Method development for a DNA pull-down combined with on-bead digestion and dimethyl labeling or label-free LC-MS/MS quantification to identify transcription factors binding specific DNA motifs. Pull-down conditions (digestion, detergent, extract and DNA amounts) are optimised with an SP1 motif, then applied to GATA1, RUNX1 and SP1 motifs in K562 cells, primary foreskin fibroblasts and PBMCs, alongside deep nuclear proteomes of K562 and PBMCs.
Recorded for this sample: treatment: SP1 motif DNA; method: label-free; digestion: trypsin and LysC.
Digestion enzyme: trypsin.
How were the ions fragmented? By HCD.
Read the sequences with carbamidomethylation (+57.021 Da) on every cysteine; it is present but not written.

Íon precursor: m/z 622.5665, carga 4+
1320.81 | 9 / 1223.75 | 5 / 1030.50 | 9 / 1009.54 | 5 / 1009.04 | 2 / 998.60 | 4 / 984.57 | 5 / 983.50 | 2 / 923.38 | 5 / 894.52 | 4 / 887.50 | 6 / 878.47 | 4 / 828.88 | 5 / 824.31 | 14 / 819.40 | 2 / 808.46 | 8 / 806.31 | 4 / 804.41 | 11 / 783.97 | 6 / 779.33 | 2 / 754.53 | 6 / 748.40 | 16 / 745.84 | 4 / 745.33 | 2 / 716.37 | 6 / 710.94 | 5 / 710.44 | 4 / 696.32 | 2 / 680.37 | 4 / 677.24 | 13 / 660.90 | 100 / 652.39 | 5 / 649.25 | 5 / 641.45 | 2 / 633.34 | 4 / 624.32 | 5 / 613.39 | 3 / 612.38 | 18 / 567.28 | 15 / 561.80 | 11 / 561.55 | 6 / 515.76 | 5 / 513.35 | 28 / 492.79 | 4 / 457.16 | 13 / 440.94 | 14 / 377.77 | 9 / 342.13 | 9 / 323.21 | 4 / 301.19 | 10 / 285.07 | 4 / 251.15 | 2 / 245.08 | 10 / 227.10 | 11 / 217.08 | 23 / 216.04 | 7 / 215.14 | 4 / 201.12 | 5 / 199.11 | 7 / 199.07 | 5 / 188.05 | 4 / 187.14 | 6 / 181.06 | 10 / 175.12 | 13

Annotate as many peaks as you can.
175.12 [y1]; 513.35 [y4]; 641.45 [y5]; 754.53 [y6]; 377.77 [y6++]; 998.60 [y8]; 1223.75 [y10]; 612.38 [y10++]; 1320.81 [y11]; 660.90 [y11++]; 440.94 [y11+++]; 710.44 [y12++]; 783.97 [y13++]; 1009.04 [y17++]; 748.40 [y19+++]; 561.55 [y19++++]; 245.08 [b2]; 342.13 [b3]; 745.33 [b13++]; 652.39 [y11-NH3++]; 217.08 [a2]; 199.11 [internal-EP-CO]; 227.10 [internal-EP]; 323.21 [internal-PPK]; 457.16 [internal-PEDD]; 567.28 [internal-PPKED]; 677.24 [internal-PEDDGY]; 680.37 [internal-PPKEDI]; 561.80 [y19++++ M+1]; 710.94 [y12++ M+1]

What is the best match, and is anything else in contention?
DEPEDDGYFVPPKEDIKPLKR [secure]